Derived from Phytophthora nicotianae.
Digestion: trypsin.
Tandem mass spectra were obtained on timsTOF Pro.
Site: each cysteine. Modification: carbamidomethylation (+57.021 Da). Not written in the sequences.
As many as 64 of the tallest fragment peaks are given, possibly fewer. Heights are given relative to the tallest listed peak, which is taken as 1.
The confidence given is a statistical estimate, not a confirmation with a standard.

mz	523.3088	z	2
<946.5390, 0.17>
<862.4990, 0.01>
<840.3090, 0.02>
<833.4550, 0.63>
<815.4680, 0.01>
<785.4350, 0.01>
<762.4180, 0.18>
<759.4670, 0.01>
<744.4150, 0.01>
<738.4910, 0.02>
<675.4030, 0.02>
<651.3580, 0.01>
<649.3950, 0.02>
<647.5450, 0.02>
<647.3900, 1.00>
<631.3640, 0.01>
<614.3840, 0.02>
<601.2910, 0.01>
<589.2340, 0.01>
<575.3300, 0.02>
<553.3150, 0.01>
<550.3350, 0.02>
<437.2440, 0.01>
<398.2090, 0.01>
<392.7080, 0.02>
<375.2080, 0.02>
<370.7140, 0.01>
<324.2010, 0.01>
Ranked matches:
  VLADPLYVR, 0.99
Modifications: none
Matched intensity: 86%
Bonds covered: 5 of 8
Observed mass: 1044.603 Da
Order not shown by the fragments: L6-R9
Fragment ions: y4 550.3350; y5 647.3900; y5^2+ 324.2010; y6 762.4180; y7 833.4550; y8 946.5390